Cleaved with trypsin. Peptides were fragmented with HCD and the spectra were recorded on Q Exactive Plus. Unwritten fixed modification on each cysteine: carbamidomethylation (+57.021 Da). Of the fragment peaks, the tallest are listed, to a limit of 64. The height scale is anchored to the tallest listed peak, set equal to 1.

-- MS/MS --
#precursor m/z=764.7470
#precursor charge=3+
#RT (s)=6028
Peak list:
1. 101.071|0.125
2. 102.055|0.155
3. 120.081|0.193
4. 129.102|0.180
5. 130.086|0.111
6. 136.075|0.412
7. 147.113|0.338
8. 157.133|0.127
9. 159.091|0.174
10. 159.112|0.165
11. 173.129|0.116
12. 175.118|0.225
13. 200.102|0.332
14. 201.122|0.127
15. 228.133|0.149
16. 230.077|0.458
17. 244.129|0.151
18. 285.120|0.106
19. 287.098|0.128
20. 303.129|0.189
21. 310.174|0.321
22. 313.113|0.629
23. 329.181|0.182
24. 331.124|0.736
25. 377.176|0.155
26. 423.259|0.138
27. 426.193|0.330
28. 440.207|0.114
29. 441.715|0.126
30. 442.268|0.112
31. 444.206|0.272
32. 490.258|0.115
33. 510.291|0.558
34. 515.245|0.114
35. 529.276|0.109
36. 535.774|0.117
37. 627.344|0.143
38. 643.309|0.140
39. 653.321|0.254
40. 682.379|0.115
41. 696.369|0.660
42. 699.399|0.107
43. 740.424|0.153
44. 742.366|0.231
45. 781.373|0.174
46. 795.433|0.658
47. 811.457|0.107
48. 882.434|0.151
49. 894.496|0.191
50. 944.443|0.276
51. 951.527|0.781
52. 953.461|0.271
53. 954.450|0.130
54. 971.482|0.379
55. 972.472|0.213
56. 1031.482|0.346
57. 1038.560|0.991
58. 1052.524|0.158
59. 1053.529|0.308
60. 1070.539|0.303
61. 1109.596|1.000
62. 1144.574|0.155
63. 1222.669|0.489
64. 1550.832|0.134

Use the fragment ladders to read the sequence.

The neutral mass is 2291.219 Da for the 3+ precursor at m/z 764.7470.

In the y series, reading runs from the C-terminus and begins at water plus a proton (19.018):
y1 147.113: +128.095 = K
y2 310.174: +163.061 = Y
y3 423.259: +113.085 = L/I
y4 510.291: +87.032 = S
y5 696.369: +186.078 = W
y6 795.433: +99.064 = V
y7 894.496: +99.063 = V
y8 951.527: +57.031 = G
y9 1038.560: +87.033 = S
y10 1109.596: +71.036 = A
y11 1222.669: +113.073 = L/I
y 1550.832: +328.163 = residues left unassigned
Step from the last y ion to MH+: 741.39 = residues left unassigned

Take a proton (1.007) as the start and read the b series from the N-terminus:
b2 230.077: +229.070 = possibly D + N (order not shown)
b3 331.124: +101.047 = T
b4 444.206: +113.082 = L/I
b5 515.245: +71.039 = A
b6 643.309: +128.064 = Q
b7 742.366: +99.057 = V
b 971.482: +229.116 = possibly Q + T (order not shown)
b 1070.539: +99.057 = V

That gives [229.070 Da]TLAQV[229.116 Da]VLASGVVWSLYK; these steps do not settle the rest. L is written for L/I.

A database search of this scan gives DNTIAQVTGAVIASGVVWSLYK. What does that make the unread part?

DN accounts for the 229.070 gap (calc. 229.070).
TGA accounts for the 229.116 gap (calc. 229.106).
The peptide's calculated mass is 2291.216 Da.

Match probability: 99%
What each peak is: imm(Q) 101.07, y1-H2O+ 129.10, y1-NH3+ 130.09, imm(Y) 136.08, y1+ 147.11, imm(W) 159.09, internal VT-CO 173.13, internal AQ 200.10, internal VT 201.12, internal QV 228.13, b2+ 230.08, internal SGV 244.13, a3+ 303.13, y2+ 310.17, b3-H2O+ 313.11, internal NTI 329.18, b3+ 331.12, y3+ 423.26, b4-H2O+ 426.19, b4+ 444.21, y4+ 510.29, b5+ 515.25, b6+ 643.31, y5+ 696.37, b7+ 742.37, y6+ 795.43, b9-H2O+ 882.43, y7+ 894.50, y8+ 951.53, b10-H2O+ 953.46, b10-NH3+ 954.45, b10+ 971.48, y9+ 1038.56, b11-H2O+ 1052.52, b11-NH3+ 1053.53, b11+ 1070.54, y10+ 1109.60, y11+ 1222.67, y15+ 1550.83